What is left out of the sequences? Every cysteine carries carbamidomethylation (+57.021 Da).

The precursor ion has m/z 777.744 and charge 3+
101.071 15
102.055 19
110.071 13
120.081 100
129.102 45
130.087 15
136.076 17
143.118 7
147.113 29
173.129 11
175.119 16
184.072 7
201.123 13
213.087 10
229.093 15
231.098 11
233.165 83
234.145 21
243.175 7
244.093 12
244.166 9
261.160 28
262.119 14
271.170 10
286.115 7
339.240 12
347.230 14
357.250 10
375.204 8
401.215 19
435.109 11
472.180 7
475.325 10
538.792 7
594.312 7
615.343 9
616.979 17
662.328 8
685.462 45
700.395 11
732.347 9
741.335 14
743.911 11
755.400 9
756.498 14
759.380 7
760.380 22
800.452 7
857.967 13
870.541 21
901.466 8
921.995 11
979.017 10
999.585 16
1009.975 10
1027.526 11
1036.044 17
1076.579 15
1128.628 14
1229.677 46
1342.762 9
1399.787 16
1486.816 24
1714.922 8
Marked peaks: 102.055 -> immonium E; 120.081 -> immonium F; 129.102 -> y_1-H2O; 130.087 -> y_1-NH3; 147.113 -> y_1; 173.129 -> int. LS-CO; 201.123 -> int. LS; 213.087 -> int. TE-H2O; 229.093 -> int. NN; 231.098 -> int. TE; 233.165 -> a_2; 234.145 -> y_2; 244.093 -> int. EN; 261.160 -> b_2; 262.119 -> int. FN; 286.115 -> int. NNG; 339.240 -> int. PLK; 347.230 -> y_3; 375.204 -> b_3; 475.325 -> y_4; 615.343 -> y_11++; 685.462 -> y_6; 700.395 -> y_13++; 743.911 -> y_14++; 756.498 -> y_7; 800.452 -> y_15++; 857.967 -> y_16++; 870.541 -> y_8; 921.995 -> y_18++; 979.017 -> y_19++; 999.585 -> y_9; 1027.526 -> y_20-NH3++; 1036.044 -> y_20++; 1128.628 -> y_10; 1229.677 -> y_11; 1342.762 -> y_12; 1399.787 -> y_13; 1486.816 -> y_14; 1714.922 -> y_16
Peptide: IFNNGADLSGITEENAPLKLSK
Assignment confidence: 0.99
Also possible: none in contention
Formula: C102H167N27O35
Monoisotopic mass: 2330.2118 Da
Matched intensity: 74%
Backbone bonds with an ion: 18 of 21
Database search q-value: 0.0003
Order not shown by the fragments: I1-F2, G5-A6, P17-L18

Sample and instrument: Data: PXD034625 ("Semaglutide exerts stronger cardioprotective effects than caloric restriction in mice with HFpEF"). The sample was prepared from Mus musculus. Digestion enzyme: trypsin. Fragmentation = HCD.